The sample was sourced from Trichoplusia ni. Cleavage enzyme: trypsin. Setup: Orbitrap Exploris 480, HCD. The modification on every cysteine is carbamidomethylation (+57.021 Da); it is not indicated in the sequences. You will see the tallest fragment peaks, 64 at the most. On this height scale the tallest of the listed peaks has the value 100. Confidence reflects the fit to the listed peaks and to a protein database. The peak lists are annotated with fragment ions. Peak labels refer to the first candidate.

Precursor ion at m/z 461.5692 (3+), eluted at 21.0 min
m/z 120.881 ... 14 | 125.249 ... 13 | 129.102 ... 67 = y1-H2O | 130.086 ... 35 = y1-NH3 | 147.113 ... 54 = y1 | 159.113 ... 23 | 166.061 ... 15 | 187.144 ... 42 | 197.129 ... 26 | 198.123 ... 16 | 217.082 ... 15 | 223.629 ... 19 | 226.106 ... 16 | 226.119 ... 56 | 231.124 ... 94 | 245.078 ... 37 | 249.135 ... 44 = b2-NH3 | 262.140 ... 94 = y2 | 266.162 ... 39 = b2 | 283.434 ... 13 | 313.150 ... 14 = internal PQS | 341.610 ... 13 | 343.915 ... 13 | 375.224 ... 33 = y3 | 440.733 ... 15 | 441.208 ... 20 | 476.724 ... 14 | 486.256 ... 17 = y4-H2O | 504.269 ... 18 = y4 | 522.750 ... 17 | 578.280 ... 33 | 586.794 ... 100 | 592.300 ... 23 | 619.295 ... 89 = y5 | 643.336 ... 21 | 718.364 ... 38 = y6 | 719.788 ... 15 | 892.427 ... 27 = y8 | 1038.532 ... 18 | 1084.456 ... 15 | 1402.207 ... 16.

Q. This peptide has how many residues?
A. 12 amino acid residues.

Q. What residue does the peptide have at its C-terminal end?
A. K (lysine).

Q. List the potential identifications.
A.
#1 KHPQSSVDEIDK (confident)

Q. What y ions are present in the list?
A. y1, y2, y3, y4, y5, y6 and y8.

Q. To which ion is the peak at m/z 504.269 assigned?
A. Ion y4 is the peak at m/z 504.269: the last 4 residues (EIDK), charge 1+.